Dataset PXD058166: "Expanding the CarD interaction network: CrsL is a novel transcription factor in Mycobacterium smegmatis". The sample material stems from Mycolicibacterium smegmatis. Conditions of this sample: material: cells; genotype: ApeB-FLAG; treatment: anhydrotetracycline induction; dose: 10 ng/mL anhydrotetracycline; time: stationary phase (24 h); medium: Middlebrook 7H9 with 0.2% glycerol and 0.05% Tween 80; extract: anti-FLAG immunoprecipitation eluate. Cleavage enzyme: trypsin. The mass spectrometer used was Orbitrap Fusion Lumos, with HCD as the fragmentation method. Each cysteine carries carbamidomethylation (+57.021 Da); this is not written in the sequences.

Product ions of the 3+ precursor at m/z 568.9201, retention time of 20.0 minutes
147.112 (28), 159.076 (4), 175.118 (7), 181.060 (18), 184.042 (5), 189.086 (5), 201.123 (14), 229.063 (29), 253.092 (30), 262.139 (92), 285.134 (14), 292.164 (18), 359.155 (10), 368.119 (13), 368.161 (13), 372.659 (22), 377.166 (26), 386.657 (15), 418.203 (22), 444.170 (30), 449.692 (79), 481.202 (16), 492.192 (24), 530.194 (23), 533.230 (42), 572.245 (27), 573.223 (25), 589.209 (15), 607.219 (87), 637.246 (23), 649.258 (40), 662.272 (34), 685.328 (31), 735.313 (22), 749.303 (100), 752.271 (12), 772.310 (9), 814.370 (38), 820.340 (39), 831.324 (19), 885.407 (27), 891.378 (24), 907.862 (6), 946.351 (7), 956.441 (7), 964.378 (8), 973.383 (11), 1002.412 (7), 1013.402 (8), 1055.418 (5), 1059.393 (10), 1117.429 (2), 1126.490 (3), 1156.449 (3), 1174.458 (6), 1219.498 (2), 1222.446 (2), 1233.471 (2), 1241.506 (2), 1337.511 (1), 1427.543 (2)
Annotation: 175.118: y1; 418.203: y3; 533.230: y4; 662.272: y5; 749.303: y6; 820.340: y7; 891.378: y8; 285.134: b2; 572.245: b5; 685.328: b6; 814.370: b7; 885.407: b8; 956.441: b9; 1002.412: y9-18; 359.155: int EAAS
Candidate: FHSAELEAASEDNER (near certain, 99%)
Formula: C70H105N21O29
Mass error: -0.1 ppm
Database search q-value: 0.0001
From protein: Phosphatidylserine decarboxylase proenzyme (psd, A0QQS6)
Taxon: Mycolicibacterium smegmatis